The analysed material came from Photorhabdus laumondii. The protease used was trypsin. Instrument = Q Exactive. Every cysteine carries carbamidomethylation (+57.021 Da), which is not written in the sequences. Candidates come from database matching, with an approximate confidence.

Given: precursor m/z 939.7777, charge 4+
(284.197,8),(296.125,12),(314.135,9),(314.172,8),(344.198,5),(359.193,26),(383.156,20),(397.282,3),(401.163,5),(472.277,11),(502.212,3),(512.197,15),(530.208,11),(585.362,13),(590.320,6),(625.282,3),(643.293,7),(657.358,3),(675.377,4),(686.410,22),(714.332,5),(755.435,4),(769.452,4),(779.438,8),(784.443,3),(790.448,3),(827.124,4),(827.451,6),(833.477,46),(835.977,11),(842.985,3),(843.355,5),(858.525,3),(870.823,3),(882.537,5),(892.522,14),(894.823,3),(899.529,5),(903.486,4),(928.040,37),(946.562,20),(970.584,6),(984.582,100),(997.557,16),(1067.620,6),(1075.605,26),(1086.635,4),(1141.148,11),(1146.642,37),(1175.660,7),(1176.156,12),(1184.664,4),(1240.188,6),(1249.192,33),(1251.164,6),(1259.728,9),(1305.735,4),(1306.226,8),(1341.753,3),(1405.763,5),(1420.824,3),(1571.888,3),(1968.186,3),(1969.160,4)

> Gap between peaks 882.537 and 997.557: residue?
gap=115.020; residue=aspartate (D); residue mass=115.027

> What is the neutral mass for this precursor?
Taking the proton mass 1.00728 off the m/z and then multiplying by 4 gives 3755.082 Da.

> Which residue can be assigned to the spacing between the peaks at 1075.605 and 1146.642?
Peak-to-peak difference 71.037; matches alanine (A), residue mass 71.037.

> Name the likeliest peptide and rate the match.
AVLLDKEIDPALAAHILALPSESEIAELFTIIDPK [99%]

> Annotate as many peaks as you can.
b(19)++	984.582
y(7)	833.477
b(18)++	928.040
y(10)	1146.642
b(24)++	1249.192
y(9)	1075.605
y(3)	359.193
y(6)	686.410
y(8)	946.562
b(9)	997.557
b(17)++	892.522
y(5)	585.362
int PSE-H2O	296.125
b(23)-NH3++	1176.156
y(4)	472.277
int PSESE	530.208
b(16)++	835.977
b(22)++	1141.148
int PSE	314.135
y(11)	1259.728
b(15)++	779.438
b(3)	284.197
int EIA	314.172
b(25)++ M+1	1306.226
b(23)-H2O++	1175.660
int PSESEI	643.293
b(24)-H2O++	1240.188
b(21)-H2O++	1067.620
b(27)++	1405.763
b(8)	882.537
int PSES	401.163
b(25)++	1305.735
b(23)++	1184.664
b(7)	769.452
b(25)+++	870.823
b(4)	397.282

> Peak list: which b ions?
b3, b4, b7, b8, b9, b15, b16, b17, b18, b19, b22, b23, b24, b25 and b27.

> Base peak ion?
The signal at m/z 984.582 corresponds to b(19)++, namely the first 19 residues (AVLLDKEIDPALAAHILAL), charge 2+.

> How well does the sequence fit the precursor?
Calculated m/z: 939.7735; error: +4.5 ppm.